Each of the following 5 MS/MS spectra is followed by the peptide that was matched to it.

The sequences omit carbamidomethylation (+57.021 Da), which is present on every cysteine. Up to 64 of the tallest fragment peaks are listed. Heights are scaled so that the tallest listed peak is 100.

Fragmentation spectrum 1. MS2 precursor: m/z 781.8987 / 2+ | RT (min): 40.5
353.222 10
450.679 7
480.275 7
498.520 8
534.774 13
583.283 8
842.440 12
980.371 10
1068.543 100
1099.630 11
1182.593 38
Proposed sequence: (pyro)-QAVVNPENTFFSVK
ID confidence: 90%
Next best: none close
Theoretical neutral mass: 1561.7777 Da
Share of listed intensity explained: 80%
Annotated peaks:
ion	m/z
y4	480.275
y7	842.440
y9	1068.543
y9^2	534.774
y10	1182.593
y10-17^2	583.283

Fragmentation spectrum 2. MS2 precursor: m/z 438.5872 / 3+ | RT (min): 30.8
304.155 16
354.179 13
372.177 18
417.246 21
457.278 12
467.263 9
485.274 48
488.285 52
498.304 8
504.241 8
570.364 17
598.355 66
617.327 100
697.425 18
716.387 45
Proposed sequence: KGADILVEALER
ID confidence: 99%
Next best: none close
Theoretical neutral mass: 1312.7351 Da
Share of listed intensity explained: 89%
Annotated peaks:
ion	m/z
y3	417.246
y4	488.285
y5	617.327
y6	716.387
b5	485.274
b6	598.355
b7	697.425
b4-18	354.179
b5-18	467.263
a5	457.278
a6	570.364

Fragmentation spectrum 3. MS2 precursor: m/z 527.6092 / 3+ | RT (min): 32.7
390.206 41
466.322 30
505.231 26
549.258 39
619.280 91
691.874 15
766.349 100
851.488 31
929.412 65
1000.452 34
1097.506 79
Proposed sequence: AVITVPAYFNDSQR
ID confidence: 99%
Next best: none close
Theoretical neutral mass: 1579.7995 Da
Share of listed intensity explained: 86%
Annotated peaks:
ion	m/z
y3	390.206
y4	505.231
y5	619.280
y6	766.349
y7	929.412
y8	1000.452
y9	1097.506
y9^2	549.258

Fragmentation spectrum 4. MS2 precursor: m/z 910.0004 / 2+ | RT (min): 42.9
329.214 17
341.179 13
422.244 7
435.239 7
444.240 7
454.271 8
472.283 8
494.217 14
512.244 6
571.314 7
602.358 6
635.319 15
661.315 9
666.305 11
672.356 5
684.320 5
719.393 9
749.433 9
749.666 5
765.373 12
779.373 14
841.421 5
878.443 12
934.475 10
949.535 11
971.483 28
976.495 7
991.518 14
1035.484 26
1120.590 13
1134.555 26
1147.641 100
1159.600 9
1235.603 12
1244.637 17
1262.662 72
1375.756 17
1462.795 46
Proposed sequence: VTGVSIDPTSLFDIQVK
ID confidence: 90%
Next best: none close
Theoretical neutral mass: 1817.9775 Da
Share of listed intensity explained: 47%
Annotated peaks:
ion	m/z
y5	602.358
y6	749.433
y8	949.535
y10	1147.641
y11	1262.662
y12	1375.756
y13	1462.795
b5	444.240
b7	672.356
y11-18	1244.637

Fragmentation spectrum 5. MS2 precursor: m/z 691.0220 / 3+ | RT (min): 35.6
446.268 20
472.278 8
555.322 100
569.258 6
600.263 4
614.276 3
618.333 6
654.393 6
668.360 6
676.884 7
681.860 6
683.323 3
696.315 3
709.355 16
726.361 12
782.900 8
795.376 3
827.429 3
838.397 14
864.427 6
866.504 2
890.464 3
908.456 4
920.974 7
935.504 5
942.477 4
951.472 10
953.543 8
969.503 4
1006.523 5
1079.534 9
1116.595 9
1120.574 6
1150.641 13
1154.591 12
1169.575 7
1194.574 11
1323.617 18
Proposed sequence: MVLYLKEDQLEYLEER
ID confidence: 99%
Next best: none close
Theoretical neutral mass: 2070.0343 Da
Share of listed intensity explained: 33%
Annotated peaks:
ion	m/z
y5	709.355
y6	838.397
y7	951.472
y8	1079.534
y9	1194.574
y10	1323.617
y11^2	726.361
y12^2	782.900
y13^2	864.427
y14^2	920.974
b9	1120.574
b11^2	681.860

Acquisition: The sample derives from Arabidopsis thaliana. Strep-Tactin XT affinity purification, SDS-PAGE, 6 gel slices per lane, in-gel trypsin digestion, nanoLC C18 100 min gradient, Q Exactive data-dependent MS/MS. Proteins were digested with trypsin. Acquired on Q Exactive.